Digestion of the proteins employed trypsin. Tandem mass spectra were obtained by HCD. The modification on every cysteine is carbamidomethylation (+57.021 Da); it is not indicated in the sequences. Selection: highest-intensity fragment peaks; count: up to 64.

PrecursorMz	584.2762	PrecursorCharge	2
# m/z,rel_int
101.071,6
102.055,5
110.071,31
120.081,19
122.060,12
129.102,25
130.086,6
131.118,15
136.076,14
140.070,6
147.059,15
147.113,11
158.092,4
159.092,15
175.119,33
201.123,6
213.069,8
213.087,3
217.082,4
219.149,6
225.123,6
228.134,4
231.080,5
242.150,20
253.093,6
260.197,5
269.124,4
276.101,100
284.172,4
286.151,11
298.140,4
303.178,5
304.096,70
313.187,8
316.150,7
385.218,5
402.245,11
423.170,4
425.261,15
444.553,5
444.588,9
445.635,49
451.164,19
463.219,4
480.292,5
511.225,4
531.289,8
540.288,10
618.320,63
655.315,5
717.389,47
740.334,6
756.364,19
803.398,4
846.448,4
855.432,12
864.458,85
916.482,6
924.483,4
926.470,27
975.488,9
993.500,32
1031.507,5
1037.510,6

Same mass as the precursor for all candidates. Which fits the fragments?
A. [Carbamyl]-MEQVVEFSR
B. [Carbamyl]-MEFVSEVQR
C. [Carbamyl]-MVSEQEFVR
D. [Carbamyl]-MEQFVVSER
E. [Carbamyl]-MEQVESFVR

The peptide is [Carbamyl]-MEFVSEVQR (B).

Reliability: firm, 99%
Fragment annotation:
* 175.119 = y(1)
* 303.178 = y(2)
* 402.245 = y(3)
* 531.289 = y(4)
* 618.320 = y(5)
* 717.389 = y(6)
* 864.458 = y(7)
* 993.500 = y(8)
* 304.096 = b(2)
* 451.164 = b(3)
* 158.092 = y(1)-NH3
* 286.151 = y(2)-NH3
* 385.218 = y(3)-NH3
* 846.448 = y(7)-H2O
* 975.488 = y(8)-H2O
* 147.059 = a(1)
* 276.101 = a(2)
* 423.170 = a(3)
* 217.082 = internal SE
* 228.134 = internal VQ
* 298.140 = internal VSE-H2O
* 316.150 = internal VSE
* 463.219 = internal EFVS
* 101.071 = imm Q
* 102.055 = imm E
* 120.081 = imm F